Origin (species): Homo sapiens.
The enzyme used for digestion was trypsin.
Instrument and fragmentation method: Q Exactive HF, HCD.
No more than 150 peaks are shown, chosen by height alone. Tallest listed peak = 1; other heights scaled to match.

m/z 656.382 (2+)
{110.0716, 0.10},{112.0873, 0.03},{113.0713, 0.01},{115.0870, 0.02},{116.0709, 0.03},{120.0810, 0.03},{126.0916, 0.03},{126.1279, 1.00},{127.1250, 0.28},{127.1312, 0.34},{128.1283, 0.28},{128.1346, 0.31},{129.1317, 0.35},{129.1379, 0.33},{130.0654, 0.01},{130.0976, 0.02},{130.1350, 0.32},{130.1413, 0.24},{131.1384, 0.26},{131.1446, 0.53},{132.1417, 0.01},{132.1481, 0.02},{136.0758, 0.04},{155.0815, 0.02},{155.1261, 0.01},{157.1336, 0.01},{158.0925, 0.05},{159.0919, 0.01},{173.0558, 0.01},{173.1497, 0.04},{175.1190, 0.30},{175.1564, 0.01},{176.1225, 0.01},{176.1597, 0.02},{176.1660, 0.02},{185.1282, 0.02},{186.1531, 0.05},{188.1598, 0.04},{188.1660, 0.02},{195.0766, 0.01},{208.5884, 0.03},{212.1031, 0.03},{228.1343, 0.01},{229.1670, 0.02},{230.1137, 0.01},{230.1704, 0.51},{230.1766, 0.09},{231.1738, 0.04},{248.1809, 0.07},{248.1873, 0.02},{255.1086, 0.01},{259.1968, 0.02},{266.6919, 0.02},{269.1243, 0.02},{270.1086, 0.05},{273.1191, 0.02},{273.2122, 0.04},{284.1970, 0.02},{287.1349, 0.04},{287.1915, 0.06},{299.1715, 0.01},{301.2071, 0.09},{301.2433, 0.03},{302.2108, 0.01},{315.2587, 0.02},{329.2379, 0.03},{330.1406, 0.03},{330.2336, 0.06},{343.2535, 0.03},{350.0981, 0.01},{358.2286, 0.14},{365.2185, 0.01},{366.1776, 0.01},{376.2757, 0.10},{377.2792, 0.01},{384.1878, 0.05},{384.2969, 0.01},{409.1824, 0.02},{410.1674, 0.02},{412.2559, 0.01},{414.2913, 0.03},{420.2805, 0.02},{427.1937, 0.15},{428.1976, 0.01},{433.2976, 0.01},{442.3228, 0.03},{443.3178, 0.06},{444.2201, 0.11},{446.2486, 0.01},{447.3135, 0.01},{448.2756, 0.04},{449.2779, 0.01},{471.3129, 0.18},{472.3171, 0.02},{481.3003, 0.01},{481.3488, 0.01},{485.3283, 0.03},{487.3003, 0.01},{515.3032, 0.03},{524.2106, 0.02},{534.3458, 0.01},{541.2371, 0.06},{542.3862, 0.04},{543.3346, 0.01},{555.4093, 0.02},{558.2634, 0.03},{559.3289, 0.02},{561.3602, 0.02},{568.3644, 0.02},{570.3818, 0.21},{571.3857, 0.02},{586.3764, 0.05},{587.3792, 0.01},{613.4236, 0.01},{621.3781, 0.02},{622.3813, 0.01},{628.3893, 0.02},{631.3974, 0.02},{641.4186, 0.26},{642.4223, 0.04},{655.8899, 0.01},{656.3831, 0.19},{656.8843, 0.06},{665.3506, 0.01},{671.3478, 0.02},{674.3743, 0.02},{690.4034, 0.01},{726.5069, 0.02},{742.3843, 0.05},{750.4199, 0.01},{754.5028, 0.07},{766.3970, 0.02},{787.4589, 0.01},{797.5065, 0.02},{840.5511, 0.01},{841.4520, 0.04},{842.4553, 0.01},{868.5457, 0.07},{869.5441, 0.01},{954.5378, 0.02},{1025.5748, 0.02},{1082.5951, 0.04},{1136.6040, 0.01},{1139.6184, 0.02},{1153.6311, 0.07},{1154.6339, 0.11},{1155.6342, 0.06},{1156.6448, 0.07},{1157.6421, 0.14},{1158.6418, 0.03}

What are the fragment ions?
175.12  y1
444.22  y4
558.26  y5
671.35  y6
742.38  y7
841.45  y8
954.54  y9
1025.57  y10
287.19  b1
358.23  b2
471.31  b3
570.38  b4
641.42  b5
754.50  b6
868.55  b7
158.09  y1-NH3
273.12  y2-NH3
330.14  y3-NH3
427.19  y4-NH3
541.24  y5-NH3
259.20  a1
330.23  a2
443.32  a3
542.39  a4
613.42  a5
726.51  a6
840.55  a7
656.38  p++
155.08  internal PG
157.13  internal AL-CO
173.06  internal GD
185.13  internal AL
212.10  internal NP
228.13  internal IN
269.12  internal NPG
270.11  internal PGD
284.20  internal ALV
299.17  internal AIN
112.09  imm. R-NH3
230.17  intact tag
126.13  reporter
127.13  reporter
127.13  reporter
128.13  reporter
128.13  reporter
129.13  reporter
129.14  reporter
130.14  reporter
130.14  reporter
131.14  reporter
131.14  reporter
132.14  reporter M+1
132.15  reporter M+1
176.12  y1 M+1
231.17  intact tag M+1
428.20  y4-NH3 M+1
472.32  b3 M+1
571.39  b4 M+1
642.42  b5 M+1
656.88  p++ M+1
842.46  y8 M+1
869.54  b7 M+1

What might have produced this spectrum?
(+229.16)-GALVAINPGDR - very high

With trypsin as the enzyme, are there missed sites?
The peptide contains none.

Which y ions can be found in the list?
y1, y4, y5, y6, y7, y8, y9 and y10.

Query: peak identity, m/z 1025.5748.
It is y10 at m/z 1025.5748: the last 10 residues (ALVAINPGDR), charge 1+.